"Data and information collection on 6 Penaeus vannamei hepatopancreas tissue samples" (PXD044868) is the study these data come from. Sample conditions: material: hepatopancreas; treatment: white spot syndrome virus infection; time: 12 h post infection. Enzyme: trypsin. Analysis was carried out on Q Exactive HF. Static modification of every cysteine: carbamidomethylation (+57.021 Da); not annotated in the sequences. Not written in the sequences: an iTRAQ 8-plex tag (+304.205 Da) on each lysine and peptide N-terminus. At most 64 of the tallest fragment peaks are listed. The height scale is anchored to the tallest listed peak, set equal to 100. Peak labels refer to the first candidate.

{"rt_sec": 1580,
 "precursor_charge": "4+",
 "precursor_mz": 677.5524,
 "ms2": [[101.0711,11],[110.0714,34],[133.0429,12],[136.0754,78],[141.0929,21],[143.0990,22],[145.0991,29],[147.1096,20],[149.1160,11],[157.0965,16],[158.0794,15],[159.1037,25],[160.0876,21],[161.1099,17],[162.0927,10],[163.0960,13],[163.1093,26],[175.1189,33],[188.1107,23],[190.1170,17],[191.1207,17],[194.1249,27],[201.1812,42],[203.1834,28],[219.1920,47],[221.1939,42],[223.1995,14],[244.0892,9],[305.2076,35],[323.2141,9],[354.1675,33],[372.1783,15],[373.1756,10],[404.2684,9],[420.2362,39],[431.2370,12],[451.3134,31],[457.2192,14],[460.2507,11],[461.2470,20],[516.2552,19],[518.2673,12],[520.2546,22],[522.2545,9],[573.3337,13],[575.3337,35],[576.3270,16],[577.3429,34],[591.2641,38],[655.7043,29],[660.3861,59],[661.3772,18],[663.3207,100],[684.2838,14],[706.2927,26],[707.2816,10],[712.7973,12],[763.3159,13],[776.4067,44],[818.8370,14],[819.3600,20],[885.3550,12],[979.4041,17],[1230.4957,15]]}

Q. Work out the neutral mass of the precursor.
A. 2706.180 Da, which is the difference m/z − 1.00728 multiplied by 4.

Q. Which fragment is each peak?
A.
- imm(Q), 101.07
- imm(H), 110.07
- imm(C(cam)), 133.04
- imm(Y), 136.08
- y1, 175.12
- b1, 420.24
- y4, 431.24
- y5, 591.26
- b3, 663.32
- y12++, 684.28
- y6, 706.29
- y13++, 712.80
- y14++, 763.32
- b4, 776.41
- y15-NH3++, 818.84
- y8, 979.40
- y11, 1230.50

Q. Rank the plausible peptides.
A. DQDLYDQTGHGGHCLDCAANR
Chance of being right: 0.99

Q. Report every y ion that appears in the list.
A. y1, y4, y5, y6, y8, y11, y12, y13 and y14.

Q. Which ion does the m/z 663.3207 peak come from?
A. At m/z 663.3207: b3, corresponding to the first 3 residues (DQD), charge 1+.

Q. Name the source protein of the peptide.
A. Laminin subunit gamma-1 (C7M84_012048, A0A3R7NXU5), residues 50 to 70.